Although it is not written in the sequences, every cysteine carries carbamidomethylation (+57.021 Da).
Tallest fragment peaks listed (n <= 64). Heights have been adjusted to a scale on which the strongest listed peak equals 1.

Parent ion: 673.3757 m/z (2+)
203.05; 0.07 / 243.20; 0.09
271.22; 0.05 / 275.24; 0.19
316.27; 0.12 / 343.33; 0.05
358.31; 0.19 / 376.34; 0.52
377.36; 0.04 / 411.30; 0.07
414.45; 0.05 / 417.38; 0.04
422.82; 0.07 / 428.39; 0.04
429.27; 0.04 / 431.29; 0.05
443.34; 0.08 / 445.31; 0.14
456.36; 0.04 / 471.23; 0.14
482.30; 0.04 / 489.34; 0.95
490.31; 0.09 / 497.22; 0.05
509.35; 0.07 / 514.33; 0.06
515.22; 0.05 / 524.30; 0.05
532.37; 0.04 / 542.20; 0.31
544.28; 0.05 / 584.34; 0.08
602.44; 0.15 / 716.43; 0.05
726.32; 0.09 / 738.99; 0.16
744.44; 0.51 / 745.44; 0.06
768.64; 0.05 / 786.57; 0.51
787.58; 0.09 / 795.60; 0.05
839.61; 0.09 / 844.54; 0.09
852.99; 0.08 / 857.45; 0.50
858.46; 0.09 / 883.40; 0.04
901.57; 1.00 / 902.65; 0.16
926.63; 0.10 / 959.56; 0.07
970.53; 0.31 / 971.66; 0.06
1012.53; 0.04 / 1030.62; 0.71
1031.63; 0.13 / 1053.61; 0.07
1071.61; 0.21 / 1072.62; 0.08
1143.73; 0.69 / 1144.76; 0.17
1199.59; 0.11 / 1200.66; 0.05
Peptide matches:
- AMLEDIAILTGAK | firm
Elemental formula: C59H104N14O19S; Share of listed intensity explained: 83%; Backbone bonds with an ion: 9 of 12; Species: Bdellovibrio bacteriovorus; Neutral mass: 1344.737 Da
Fragment annotation:
  203.05 b2
  275.24 y3
  316.27 b3
  358.31 y4-H2O
  376.34 y4
  377.36 y4 13C
  417.38 a4
  445.31 b4
  489.34 y5
  490.31 y5 13C
  532.37 a5
  542.20 b5-H2O
  584.34 y6-H2O
  602.44 y6
  716.43 a7
  726.32 b7-H2O
  744.44 b7
  745.44 b7 13C
  768.64 y8-H2O
  786.57 y8
  787.58 y8 13C
  839.61 b8-H2O
  857.45 b8
  858.46 b8 13C
  901.57 y9
  902.65 y9 13C
  970.53 b9
  971.66 b9 13C
  1012.53 y10-H2O
  1030.62 y10
  1031.63 y10 13C
  1053.61 b10-H2O
  1071.61 b10
  1072.62 b10 13C
  1143.73 y11
  1144.76 y11 13C
  1199.59 b12
  1200.66 b12 13C

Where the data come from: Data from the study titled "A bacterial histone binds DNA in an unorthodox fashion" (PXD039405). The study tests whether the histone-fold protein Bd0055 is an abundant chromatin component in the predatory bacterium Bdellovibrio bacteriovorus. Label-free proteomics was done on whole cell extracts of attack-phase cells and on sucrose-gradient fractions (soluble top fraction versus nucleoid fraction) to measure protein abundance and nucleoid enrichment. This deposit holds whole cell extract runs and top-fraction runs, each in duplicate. Sample conditions: organism: Bdellovibrio bacteriovorus; material: cells; extract: sucrose gradient top fraction (soluble cytosolic proteins); method: LTQ Orbitrap Velos, CID, 120 min stepped gradient. Proteolytic enzyme: trypsin. Fragmentation used: CID. Expect fragment mass errors of up to 0.5 m/z.